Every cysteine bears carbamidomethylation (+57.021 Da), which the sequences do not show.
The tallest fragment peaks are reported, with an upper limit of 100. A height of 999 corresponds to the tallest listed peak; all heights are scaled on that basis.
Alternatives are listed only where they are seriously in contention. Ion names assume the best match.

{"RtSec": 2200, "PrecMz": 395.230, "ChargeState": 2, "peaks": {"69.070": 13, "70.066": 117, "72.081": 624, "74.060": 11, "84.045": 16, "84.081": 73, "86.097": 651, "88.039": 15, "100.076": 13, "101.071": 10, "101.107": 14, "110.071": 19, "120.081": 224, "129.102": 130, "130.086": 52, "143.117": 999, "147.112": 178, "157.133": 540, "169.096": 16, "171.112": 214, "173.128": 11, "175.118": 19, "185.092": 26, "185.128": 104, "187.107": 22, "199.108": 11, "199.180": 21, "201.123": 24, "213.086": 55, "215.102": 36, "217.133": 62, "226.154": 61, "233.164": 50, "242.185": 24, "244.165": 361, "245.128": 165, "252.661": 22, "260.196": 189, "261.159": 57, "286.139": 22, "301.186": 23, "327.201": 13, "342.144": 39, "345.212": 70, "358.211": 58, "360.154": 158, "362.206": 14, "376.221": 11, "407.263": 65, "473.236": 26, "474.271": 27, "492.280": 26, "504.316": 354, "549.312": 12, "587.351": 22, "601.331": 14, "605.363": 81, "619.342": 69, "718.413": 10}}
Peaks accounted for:
147.112	y1
260.196	y2
407.263	y3
504.316	y4
252.661	y4^2
619.342	y5
718.413	y6
171.112	b2
286.139	b3
129.102	y1-H2O
130.086	y1-NH3
242.185	y2-H2O
601.331	y5-H2O
143.117	a2
185.092	int. DP-CO
187.107	int. VD-CO
213.086	int. DP
215.102	int. VD
217.133	int. PF-CO
233.164	int. FL-CO
245.128	int. PF
261.159	int. FL
358.211	int. PFL
360.154	int. DPF
473.236	int. DPFL
70.066	imm P
72.081	imm V
84.081	imm K-NH3
86.097	imm L/I
88.039	imm D
101.107	imm K
120.081	imm F
ID: AVDPFLK
Confidence: secure
Formula: C38H60N8O10
Share of listed intensity explained: 75%
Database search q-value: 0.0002
Order not fixed by the main ion series: none

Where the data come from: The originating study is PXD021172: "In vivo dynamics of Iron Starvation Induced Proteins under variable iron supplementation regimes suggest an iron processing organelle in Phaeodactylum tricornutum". The sample material stems from Phaeodactylum tricornutum. The proteins underwent trypsin digestion. Analysis was carried out on Q Exactive Plus.